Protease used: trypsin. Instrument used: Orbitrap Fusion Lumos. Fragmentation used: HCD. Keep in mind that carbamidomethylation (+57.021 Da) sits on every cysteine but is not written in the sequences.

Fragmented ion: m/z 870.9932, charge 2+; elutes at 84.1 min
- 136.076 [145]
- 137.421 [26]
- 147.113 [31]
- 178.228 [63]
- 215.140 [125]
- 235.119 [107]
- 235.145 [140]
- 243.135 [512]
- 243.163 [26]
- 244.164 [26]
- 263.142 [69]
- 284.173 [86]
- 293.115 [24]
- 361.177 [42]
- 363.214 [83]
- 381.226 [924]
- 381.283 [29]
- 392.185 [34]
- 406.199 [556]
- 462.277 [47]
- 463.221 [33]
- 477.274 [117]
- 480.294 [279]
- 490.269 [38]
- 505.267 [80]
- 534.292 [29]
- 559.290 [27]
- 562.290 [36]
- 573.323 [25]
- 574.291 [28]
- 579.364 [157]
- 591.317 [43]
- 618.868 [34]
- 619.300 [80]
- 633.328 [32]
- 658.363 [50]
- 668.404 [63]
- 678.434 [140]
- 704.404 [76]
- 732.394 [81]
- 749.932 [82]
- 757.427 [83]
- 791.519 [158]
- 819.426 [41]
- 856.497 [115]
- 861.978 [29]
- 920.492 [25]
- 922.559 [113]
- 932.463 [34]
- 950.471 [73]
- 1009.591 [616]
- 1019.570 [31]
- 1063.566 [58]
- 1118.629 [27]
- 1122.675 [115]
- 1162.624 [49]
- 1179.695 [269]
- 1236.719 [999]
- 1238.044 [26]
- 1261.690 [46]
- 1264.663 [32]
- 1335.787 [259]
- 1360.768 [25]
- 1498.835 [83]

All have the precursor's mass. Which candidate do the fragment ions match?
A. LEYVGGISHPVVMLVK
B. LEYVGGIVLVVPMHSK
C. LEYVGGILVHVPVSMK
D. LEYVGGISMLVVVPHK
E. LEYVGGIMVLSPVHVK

The peptide is LEYVGGISMLVVVPHK (D). Matches (b and y ions) = 18 for A, 16 for B, 16 for C, 26 for D and 18 for E.

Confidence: 0.99
Peak assignments: Imm-Y 136.076, y1 147.113, a2 215.140, internal-PH 235.119, internal-YV-CO 235.145, b2 243.135, internal-YV 263.142, y2 284.173, internal-EY 293.115, y3-H2O 363.214, y3 381.226, internal-EYV 392.185, b3 406.199, a4 477.274, y4 480.294, b4 505.267, a5 534.292, b5 562.290, y5 579.364, y12 2+ 618.868, y13 2+ 668.404, y6 678.434, a7 704.404, b7 732.394, y14 2+ 749.932, y7 791.519, b8 819.426, y8 922.559, b9-H2O 932.463, b9 950.471, y9 1009.591, y10 1122.675, b11 1162.624, y11 1179.695, y12 1236.719, b12 1261.690, y13 1335.787, b13 1360.768